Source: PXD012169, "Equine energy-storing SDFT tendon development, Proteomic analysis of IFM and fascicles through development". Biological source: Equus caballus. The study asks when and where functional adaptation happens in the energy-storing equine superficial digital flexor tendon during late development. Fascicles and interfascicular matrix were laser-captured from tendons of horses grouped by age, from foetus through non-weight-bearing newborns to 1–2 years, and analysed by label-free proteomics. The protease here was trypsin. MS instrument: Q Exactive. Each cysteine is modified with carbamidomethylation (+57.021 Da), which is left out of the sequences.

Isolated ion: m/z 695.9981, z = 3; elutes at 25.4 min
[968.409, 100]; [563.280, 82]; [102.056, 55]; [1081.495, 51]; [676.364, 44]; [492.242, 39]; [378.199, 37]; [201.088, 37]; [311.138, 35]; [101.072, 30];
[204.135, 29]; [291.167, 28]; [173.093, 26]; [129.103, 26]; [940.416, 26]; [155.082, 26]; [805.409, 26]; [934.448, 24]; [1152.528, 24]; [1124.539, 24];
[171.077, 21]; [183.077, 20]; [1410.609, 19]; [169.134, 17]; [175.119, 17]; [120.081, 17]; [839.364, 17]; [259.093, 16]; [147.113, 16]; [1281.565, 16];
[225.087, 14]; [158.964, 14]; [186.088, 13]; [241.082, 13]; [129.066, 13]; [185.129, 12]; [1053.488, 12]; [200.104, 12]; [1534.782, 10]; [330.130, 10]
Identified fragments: [(147.113, "y1"), (204.135, "y2"), (291.167, "y3"), (378.199, "y4"), (492.242, "y5"), (563.280, "y6"), (676.364, "y7"), (805.409, "y8"), (934.448, "y9"), (183.077, "b2"), (311.138, "b3"), (839.364, "b7"), (968.409, "b8"), (1081.495, "b9"), (1152.528, "b10"), (1281.565, "b11"), (1410.609, "b12"), (129.103, "y1-H2O"), (155.082, "a2"), (940.416, "a8"), (1124.539, "a10"), (173.093, "internal AE-CO"), (185.129, "internal LA"), (186.088, "internal AN"), (200.104, "internal AQ"), (201.088, "internal AE"), (241.082, "internal EE-H2O"), (259.093, "internal EE"), (330.130, "internal AEE"), (101.072, "immonium Q"), (102.056, "immonium E")]
Call: (pyro)-QAQQERDELAEEIANSSGK - firm, 99%
Mods: cyclisation to pyroglutamate on the N-terminus; Calculated monoisotopic mass: 2084.9611 Da; Precursor error: +5.5 ppm; Intensity explained: 87%; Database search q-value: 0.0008; Organism: Equus caballus; Precursor neutral mass: 2084.972 Da; Order taken from the database: Q1-A2, Q4-D7